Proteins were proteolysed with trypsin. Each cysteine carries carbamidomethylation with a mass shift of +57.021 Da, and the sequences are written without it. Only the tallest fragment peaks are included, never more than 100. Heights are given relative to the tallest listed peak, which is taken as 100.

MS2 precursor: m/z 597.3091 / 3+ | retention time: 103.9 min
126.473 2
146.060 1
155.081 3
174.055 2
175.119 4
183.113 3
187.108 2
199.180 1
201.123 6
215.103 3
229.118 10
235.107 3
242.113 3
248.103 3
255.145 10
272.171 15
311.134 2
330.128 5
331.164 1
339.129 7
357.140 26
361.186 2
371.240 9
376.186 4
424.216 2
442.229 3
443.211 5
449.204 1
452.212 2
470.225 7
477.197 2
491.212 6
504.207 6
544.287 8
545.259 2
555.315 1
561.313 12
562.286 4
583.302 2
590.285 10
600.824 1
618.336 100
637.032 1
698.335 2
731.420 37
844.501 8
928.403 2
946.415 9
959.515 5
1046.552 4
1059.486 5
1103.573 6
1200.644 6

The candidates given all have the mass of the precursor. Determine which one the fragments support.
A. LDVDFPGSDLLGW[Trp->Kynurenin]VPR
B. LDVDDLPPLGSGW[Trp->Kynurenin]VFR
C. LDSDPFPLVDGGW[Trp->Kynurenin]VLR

A

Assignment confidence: 90%
Explained peaks: 155.08 is internal-PG; 175.12 is y1; 187.11 is internal-DV-CO; 201.12 is a2; 215.10 is internal-DV; 229.12 is b2; 242.11 is internal-PGS; 248.10 is internal-GW[Trp->Kynurenin]; 255.15 is y2-NH3; 272.17 is y2; 330.13 is internal-DVD; 357.14 is internal-PGSD; 361.19 is internal-LGW[Trp->Kynurenin]; 371.24 is y3; 443.21 is b4; 470.23 is internal-PGSDL; 477.20 is internal-DVDF; 544.29 is y4-NH3; 561.31 is y4; 562.29 is a5; 590.29 is b5; 600.82 is y11^2+; 618.34 is y5; 731.42 is y6; 844.50 is y7; 928.40 is b9-H2O; 946.42 is b9; 959.52 is y8; 1046.55 is y9; 1059.49 is b10; 1103.57 is y10; 1200.64 is y11